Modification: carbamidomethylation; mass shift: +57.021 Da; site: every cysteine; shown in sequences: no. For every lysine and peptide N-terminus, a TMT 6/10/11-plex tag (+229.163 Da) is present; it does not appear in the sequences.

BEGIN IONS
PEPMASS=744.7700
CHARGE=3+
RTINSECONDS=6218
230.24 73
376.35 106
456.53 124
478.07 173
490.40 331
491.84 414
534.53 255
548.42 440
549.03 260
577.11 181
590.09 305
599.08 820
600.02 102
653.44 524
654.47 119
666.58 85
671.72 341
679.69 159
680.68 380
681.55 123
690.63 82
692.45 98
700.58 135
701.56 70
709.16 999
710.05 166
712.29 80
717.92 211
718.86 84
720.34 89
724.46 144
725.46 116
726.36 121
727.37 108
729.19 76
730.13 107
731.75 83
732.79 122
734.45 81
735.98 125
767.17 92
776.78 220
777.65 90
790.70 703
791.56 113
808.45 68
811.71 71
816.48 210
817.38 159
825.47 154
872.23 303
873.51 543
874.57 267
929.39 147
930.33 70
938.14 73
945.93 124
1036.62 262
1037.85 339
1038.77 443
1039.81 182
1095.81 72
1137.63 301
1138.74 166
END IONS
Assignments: y1 = 376.35, b4++ = 456.53, y2 = 490.40, b5++ = 491.84, b6++ = 548.42, b7-H2O++ = 590.09, b7++ = 599.08, y3 = 653.44, y3 iso1 = 654.47, b8++ = 680.68, b2 = 700.58, b2 iso1 = 701.56, b9++ = 709.16, y11++ = 767.17, b10++ = 790.70, y4 = 816.48, b11++ = 872.23, y5 = 873.51, y5 iso1 = 874.57, b12++ = 929.39, y6 = 1036.62, b6 = 1095.81, y7 = 1137.63, y7 iso1 = 1138.74
Assignment: IKPNAITYGYYNK (very high, 99%)
Calculated monoisotopic mass: 2231.2923 Da
Precursor mass error: -1.8 ppm
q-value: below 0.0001
From protein: DENN domain-containing protein 4C (DENND4C, Q5VZ89)
Position in protein: 851-863

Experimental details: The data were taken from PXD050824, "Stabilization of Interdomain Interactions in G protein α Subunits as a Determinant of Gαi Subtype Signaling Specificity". Species: Homo sapiens. Protein digestion was performed with trypsin. Peptides were fragmented with CID and the spectra were recorded on Orbitrap Fusion. Fragment tolerance: 0.5 m/z.